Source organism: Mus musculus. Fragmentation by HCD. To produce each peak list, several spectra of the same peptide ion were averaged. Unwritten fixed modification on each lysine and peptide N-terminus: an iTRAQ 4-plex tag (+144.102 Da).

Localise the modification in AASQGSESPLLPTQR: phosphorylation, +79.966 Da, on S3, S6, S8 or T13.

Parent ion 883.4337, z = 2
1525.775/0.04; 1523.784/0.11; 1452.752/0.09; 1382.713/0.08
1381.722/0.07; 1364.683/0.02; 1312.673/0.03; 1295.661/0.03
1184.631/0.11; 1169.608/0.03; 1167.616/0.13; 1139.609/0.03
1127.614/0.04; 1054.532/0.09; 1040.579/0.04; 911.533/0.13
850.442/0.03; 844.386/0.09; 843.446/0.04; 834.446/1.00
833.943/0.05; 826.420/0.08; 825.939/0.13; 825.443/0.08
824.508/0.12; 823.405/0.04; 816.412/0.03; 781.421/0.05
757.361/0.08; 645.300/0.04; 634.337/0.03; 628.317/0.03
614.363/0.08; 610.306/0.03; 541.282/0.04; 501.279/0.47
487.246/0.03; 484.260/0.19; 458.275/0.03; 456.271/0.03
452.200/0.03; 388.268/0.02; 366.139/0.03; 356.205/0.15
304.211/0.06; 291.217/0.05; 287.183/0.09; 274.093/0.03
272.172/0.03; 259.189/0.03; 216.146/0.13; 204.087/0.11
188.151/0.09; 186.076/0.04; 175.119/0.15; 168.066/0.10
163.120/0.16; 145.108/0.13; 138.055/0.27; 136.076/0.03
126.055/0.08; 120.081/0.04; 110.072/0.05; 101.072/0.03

The modification is on S3: AAS(ph)QGSESPLLPTQR. Judged by y10 at 1127.614, y11 at 1184.631 and y12 at 1312.673, the fit is to S3 and not to S6. There is a fit between y8 at 911.533, y10 at 1127.614 and y11 at 1184.631 and S3, and none between y8 at 911.533, y10 at 1127.614 and y11 at 1184.631 and S8. y4 at 501.279, y7 at 824.508 and y8 at 911.533: consistent with S3, not with T13.

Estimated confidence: 99%
Fragment matches: 175.12 y1; 501.28 y4; 614.36 y5; 824.51 y7; 911.53 y8; 456.27 y8++; 1040.58 y9; 1127.61 y10; 1184.63 y11; 1312.67 y12; 216.15 b1; 287.18 b2; 1295.66 y12-NH3; 1381.72 y13-H3PO4; 1452.75 y14-H3PO4; 356.21 b3-H3PO4; 484.26 b4-H3PO4; 541.28 b5-H3PO4; 628.32 b6-H3PO4; 757.36 b7-H3PO4; 844.39 b8-H3PO4; 1054.53 b10-H3PO4; 1167.62 b11-H3PO4; 188.15 a1; 259.19 a2; 834.45 precursor-H3PO4++; 101.07 Imm-Q; 145.11 tag ion; 1382.71 y13-H3PO4 isotope